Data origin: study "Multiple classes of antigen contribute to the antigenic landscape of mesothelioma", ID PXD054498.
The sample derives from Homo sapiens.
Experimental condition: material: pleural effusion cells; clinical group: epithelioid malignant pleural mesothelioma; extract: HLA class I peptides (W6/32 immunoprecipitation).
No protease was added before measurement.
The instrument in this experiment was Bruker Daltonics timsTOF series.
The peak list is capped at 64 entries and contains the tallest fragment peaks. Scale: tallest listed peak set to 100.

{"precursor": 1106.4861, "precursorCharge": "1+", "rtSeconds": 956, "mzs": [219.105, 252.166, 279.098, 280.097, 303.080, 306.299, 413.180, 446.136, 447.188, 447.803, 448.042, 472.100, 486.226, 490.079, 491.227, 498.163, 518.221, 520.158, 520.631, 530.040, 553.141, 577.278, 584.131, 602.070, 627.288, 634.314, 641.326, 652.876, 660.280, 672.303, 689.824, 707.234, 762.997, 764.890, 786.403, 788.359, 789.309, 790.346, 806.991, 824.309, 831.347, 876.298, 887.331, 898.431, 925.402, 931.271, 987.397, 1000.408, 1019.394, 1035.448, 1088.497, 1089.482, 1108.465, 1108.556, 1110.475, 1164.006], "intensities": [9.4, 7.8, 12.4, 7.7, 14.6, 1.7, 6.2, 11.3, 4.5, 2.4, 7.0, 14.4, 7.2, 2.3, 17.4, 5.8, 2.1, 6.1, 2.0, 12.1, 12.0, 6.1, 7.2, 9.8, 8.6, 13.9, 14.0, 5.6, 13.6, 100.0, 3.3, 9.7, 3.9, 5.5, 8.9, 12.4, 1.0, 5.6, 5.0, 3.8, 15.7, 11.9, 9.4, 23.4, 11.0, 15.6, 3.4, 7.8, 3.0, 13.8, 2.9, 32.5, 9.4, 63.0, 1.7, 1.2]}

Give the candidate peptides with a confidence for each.
- ASEFPGAQHY [99%]

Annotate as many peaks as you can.
| m/z | ion |
|---|---|
| 447.19 | y3 |
| 491.23 | internal-PGAQH |
| 518.22 | y4 |
| 660.28 | b7 |
| 672.30 | y6 |
| 788.36 | b8 |
| 925.40 | b9 |
| 1035.45 | y9 |
| 1088.50 | parent-H2O |
| 1089.48 | parent-NH3 |